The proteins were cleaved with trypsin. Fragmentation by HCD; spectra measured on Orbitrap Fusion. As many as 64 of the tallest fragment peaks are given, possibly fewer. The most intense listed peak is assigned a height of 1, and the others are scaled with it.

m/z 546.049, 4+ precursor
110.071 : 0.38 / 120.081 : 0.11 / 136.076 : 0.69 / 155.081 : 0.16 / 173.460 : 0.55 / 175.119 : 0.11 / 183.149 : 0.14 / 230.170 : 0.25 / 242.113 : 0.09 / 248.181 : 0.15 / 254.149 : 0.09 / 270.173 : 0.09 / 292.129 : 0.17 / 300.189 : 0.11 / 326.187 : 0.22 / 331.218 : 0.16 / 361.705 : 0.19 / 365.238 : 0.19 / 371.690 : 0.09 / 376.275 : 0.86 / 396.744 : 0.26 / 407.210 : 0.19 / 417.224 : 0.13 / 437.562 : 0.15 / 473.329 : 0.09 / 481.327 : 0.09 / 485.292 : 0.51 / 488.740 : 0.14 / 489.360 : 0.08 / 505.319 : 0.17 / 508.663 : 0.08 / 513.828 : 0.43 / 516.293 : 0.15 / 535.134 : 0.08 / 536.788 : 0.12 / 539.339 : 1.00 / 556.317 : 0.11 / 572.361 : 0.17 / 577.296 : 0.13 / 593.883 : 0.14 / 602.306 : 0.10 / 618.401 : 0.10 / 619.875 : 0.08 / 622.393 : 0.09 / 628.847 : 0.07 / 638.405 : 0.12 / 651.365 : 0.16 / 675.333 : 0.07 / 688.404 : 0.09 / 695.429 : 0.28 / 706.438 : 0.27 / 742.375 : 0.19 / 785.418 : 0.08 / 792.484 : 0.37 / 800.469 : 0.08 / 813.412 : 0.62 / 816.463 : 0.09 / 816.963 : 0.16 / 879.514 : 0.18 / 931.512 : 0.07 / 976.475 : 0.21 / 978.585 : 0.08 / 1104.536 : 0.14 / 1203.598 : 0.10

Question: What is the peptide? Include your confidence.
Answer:
1. (+229.16)-TPGPC(+57.02)AYQVVSPGVYK(+229.16) [very high]

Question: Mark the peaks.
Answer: 136.076 Y immonium; 155.081 int PG; 230.170 cleaved tag; 242.113 int SPG; 254.149 int PGV; 270.173 y2++; 292.129 int YQ; 331.218 b1; 376.275 y1; 396.744 y5++; 485.292 b3; 539.339 y2; 638.405 y3; 695.429 y4; 742.375 b5; 785.418 a6; 792.484 y5; 813.412 b6; 879.514 y6; 976.475 b7; 978.585 y7; 1104.536 b8; 1203.598 b9

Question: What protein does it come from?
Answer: Ciliary microtubule associated protein 1B (CIMAP1B, A8MYP8), residues 181 to 196.

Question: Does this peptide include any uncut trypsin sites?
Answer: Missed cleavages: none.